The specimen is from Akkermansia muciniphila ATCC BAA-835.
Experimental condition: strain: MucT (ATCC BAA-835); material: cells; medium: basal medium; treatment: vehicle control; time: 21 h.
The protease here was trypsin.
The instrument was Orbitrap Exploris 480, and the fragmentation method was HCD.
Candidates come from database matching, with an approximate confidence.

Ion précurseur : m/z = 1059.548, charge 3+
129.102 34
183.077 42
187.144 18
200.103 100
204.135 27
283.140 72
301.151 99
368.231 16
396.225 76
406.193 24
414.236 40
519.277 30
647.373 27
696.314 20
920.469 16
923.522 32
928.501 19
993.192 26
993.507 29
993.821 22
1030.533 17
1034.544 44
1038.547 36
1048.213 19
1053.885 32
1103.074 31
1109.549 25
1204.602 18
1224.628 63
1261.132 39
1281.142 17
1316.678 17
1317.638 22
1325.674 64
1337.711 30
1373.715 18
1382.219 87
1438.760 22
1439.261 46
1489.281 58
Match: AQTIIENCVHPDYKNILWDYLKLSDGK
Estimated confidence: 99%
Chemical formula: C144H222N36O43S
Calculated monoisotopic mass: 3175.6012 Da
Matched intensity: 60%
Species: Akkermansia muciniphila
Order taken from the database: A1-Q2, I5-E6, N7-V9, P11-D12, Y13-I16, Y20-L21, S24-D25, G26-K27
Annotated peaks: 129.102 y1-H2O, 183.077 b2-NH3, 200.103 b2, 204.135 y2, 283.140 b3-H2O, 301.151 b3, 396.225 b4-H2O, 406.193 y4, 414.236 b4, 519.277 y5, 647.373 y6, 923.522 y8, 928.501 y15++, 1034.544 y17++, 1038.547 y9, 1103.074 y18++, 1109.549 b10, 1224.628 y10, 1261.132 y21++, 1337.711 y11